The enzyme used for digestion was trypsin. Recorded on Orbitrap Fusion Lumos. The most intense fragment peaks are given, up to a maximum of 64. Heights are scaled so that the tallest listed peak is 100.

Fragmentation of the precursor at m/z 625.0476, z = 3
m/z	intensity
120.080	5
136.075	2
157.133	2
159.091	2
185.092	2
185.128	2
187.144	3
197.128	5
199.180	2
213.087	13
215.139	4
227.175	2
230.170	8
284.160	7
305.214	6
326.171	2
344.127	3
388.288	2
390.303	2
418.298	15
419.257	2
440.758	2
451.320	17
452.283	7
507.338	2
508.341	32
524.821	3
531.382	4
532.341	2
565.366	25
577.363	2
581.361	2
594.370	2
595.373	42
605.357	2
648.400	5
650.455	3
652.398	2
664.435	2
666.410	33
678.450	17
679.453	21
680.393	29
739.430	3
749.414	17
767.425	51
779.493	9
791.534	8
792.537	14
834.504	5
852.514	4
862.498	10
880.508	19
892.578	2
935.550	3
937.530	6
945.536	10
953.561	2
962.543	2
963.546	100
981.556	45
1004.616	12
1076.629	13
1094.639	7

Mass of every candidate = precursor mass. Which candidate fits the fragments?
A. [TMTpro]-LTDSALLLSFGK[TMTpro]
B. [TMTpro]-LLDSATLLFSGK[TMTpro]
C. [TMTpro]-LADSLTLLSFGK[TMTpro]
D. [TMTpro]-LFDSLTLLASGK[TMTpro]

D, which is [TMTpro]-LFDSLTLLASGK[TMTpro]. Number of matched b and y ions: 3 for A, 5 for B, 3 for C and 13 for D.

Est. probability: 99%
Assigned peaks: [(963.546, "b6-18"), (767.425, "b4"), (981.556, "b6"), (595.373, "y3"), (666.410, "y4"), (508.341, "y2"), (680.393, "b3"), (565.366, "b2"), (880.508, "b5"), (749.414, "b4-18"), (451.320, "y1"), (418.298, "b1"), (1076.629, "b7-18"), (862.498, "b5-18"), (779.493, "y5"), (1094.639, "b7"), (305.214, "tag ion"), (120.080, "Imm-F"), (197.128, "LT-18 internal"), (648.400, "y4-18"), (215.139, "LT internal"), (852.514, "a5"), (739.430, "a4"), (187.144, "LT-28 internal"), (199.180, "LL-28 internal"), (652.398, "a3"), (227.175, "LL internal"), (390.303, "a1"), (577.363, "y3-18"), (892.578, "y6"), (953.561, "a6"), (157.133, "LA-28 internal"), (185.128, "LA internal")]